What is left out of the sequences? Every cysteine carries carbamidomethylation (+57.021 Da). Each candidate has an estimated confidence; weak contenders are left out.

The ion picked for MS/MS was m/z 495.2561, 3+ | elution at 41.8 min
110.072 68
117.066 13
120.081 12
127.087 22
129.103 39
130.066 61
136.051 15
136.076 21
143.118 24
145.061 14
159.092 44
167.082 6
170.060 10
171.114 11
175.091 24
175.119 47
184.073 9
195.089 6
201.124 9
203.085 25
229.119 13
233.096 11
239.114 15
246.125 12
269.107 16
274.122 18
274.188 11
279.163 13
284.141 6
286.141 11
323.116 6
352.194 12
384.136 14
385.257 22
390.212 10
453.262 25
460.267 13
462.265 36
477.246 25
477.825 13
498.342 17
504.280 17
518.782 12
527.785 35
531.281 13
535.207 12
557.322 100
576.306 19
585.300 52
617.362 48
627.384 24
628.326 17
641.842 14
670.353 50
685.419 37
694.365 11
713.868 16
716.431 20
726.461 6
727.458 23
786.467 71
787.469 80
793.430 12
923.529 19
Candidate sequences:
1. GSGLDMHTKPWVR (99%)
Theoretical neutral mass: 1482.7402 Da | Matched intensity: 54% | Protein match: Betaine--homocysteine S-methyltransferase 1 (BHMT, Q93088) | Protein positions: 332-344 | Species: Homo sapiens | Stretches of unproven order: none
Explained peaks: immonium H (110.072); a2 (117.066); int(GL-CO) (143.118); b2 (145.061); immonium W (159.092); int(GL) (171.114); y1 (175.119); b3-H2O (184.073); int(LD-CO) (201.124); int(LD) (229.119); int(HT) (239.114); int(MH) (269.107); y2 (274.188); y4++ (279.163); int(PW) (284.141); int(GLD) (286.141); int(DMH) (384.136); y7-H2O++ (453.262); y3 (460.267); y7++ (462.265); y8-H2O++ (518.782); y8++ (527.785); y4 (557.322); y9++ (585.300); y10++ (641.842); y11++ (670.353); y5 (685.419); y12++ (713.868); y6 (786.467); y7 (923.529)

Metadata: Species sampled: Homo sapiens. Fragmentation technique: HCD.